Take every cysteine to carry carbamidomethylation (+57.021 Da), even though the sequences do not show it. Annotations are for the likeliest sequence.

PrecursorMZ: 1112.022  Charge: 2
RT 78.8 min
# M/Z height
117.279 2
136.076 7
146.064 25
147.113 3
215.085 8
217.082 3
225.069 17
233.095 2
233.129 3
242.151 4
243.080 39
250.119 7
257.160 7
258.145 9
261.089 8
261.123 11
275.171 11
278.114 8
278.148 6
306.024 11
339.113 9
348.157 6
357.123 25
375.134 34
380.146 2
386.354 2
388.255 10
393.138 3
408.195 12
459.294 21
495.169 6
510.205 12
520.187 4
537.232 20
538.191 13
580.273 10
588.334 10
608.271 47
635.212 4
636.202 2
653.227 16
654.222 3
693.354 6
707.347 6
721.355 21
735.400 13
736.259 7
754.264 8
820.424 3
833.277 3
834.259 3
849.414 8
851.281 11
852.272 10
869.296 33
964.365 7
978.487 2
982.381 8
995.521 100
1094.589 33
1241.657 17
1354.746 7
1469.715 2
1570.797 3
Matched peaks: 147.11: y1, 275.17: y2, 388.26: y3, 459.29: y4, 588.33: y5, 735.40: y6, 995.52: y8, 1094.59: y9, 1241.66: y10, 1354.75: y11, 1570.80: y13, 261.09: b2, 375.13: b3, 538.19: b4, 653.23: b5, 754.26: b6, 869.30: b7, 982.38: b8, 257.16: y2-18, 258.15: y2-17, 978.49: y8-17, 243.08: b2-18, 357.12: b3-18, 520.19: b4-18, 635.21: b5-18, 636.20: b5-17, 736.26: b6-18, 851.28: b7-18, 852.27: b7-17, 964.37: b8-18, 146.06: a1, 233.10: a2, 510.21: a4, 217.08: int(DT), 233.13: int(PY-28), 242.15: int(IQ), 250.12: int(NY-28), 261.12: int(PY), 278.11: int(NY), 348.16: int(FEA), 380.15: int(YDT), 393.14: int(NYD), 408.20: int(PYF), 495.17: int(YDTD), 537.23: int(PYFE), 608.27: int(PYFEA), 721.36: int(PYFEAI), 136.08: imm Y
Assignment: (+26)-M(ox)SNYDTDLFVPYFEAIQK, 0.85 or none of these, 0.15
PTMs: an acetaldehyde adduct on the N-terminus and oxidation on M1
Monoisotopic mass: 2222.0242 Da
Matched intensity: 87%
Bond coverage: 15 of 17
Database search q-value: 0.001

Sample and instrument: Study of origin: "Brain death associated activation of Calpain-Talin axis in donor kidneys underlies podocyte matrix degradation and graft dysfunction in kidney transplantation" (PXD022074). The biological material was derived from Homo sapiens. Recorded for this sample: run type: fraction series; material: kidney cortex biopsy, pooled; fraction: gel slice 07. Protease: trypsin. Acquisition instrument: Q Exactive HF.